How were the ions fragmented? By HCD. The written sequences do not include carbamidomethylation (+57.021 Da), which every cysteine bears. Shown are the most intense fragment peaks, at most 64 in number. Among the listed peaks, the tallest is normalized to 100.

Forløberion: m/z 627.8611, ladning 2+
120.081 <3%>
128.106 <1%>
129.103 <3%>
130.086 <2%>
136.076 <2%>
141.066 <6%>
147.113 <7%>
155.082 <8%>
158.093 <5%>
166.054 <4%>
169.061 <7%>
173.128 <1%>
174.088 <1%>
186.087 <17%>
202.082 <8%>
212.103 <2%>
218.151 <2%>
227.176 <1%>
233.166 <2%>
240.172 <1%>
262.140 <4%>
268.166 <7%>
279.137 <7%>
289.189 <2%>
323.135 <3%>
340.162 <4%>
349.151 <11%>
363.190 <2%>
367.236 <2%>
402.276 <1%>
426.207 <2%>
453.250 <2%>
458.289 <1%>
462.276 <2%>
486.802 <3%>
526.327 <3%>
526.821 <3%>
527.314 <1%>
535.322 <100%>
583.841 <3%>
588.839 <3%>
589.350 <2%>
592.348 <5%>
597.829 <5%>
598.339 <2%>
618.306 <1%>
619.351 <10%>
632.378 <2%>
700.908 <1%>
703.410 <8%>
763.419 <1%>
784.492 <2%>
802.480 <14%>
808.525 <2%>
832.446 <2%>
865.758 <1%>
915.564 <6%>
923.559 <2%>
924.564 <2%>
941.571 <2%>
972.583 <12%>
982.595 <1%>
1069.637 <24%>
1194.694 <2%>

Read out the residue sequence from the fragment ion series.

The precursor ion (m/z 627.8611, charge 2+) has a neutral mass of 1253.708 Da.

Starting from water plus a proton (19.018), the y series reads from the C-terminus:
y1 147.113: +128.095 = K
y2 262.140: +115.027 = D
y3 363.190: +101.050 = T
y5 632.378: +269.188 = a gap, perhaps L/I + R
y6 703.410: +71.032 = A
y7 802.480: +99.070 = V
y8 915.564: +113.084 = L/I
y9 972.583: +57.019 = G
y10 1069.637: +97.054 = P
The whole peptide (MH+) lies 185.08 above the last y ion, matching a gap, perhaps A + N, or G + Q

Reading from the N-terminal end, the b series starts at a proton (1.007):
b2 186.087: +185.080 = a gap, perhaps A + N, or G + Q
b4 340.162: +154.075 = a gap, perhaps G + P
b5 453.250: +113.088 = L/I

Partial sequence: <gap 185.080>PGLVA<gap 269.188>TDK. L = Leu or Ile.

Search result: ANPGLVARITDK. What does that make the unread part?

AN weighs 185.080, for the gap of 185.080.
RI weighs 269.185, for the gap of 269.188.
Calculated mass 1253.709 Da; observed 1253.708 Da.

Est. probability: 99%
Assigned peaks: y1 at 147.113, y2 at 262.140, y3 at 363.190, y5 at 632.378, y6 at 703.410, y7 at 802.480, y8 at 915.564, y8++ at 458.289, y9 at 972.583, y10 at 1069.637, y10++ at 535.322, y11++ at 592.348, b2 at 186.087, b4 at 340.162, b5 at 453.250, y1-H2O at 129.103, y1-NH3 at 130.086, b2-NH3 at 169.061, b4-NH3 at 323.135, a2 at 158.093, precursor-NH3++ at 619.351, internal-PG at 155.082, internal-NP at 212.103, internal-PGL at 268.166, internal-PGLV at 367.236